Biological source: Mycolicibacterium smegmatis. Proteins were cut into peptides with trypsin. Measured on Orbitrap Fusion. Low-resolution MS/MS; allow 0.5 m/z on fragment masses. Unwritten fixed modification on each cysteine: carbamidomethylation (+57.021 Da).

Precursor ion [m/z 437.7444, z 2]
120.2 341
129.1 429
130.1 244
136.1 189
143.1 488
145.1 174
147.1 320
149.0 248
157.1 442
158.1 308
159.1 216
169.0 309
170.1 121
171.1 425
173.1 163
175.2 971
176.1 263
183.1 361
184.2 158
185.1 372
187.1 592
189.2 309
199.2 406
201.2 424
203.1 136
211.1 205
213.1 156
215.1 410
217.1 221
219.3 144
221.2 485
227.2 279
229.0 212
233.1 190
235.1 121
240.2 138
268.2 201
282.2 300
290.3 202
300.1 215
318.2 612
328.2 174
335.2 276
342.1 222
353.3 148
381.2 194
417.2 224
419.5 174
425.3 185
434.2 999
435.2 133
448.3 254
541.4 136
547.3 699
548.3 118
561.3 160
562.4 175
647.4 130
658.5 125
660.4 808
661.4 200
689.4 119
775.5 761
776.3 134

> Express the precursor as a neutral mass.
873.474 Da, found by subtracting 1.00728 from the m/z and multiplying the difference by 2.

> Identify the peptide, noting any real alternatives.
VDLLVCR 0.99

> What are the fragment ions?
157.1 [y1-H2O], 175.2 [y1], 187.1 [a2], 215.1 [b2], 328.2 [b3], 335.2 [y2], 417.2 [y3-NH3], 434.2 [y3], 435.2 [y3 iso1], 547.3 [y4], 548.3 [y4 iso1], 660.4 [y5], 661.4 [y5 iso1], 775.5 [y6]

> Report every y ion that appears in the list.
y1, y2, y3, y4, y5 and y6.

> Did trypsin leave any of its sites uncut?
None were missed.

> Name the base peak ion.
m/z 434.2 is identified as y3, representing the last 3 residues (VCR), charge 1+.

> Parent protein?
protein-glutamate O-methyltransferase (MSMEI_5400, I7GED7), residues 243 to 249; number of other genes with the same peptide: 1.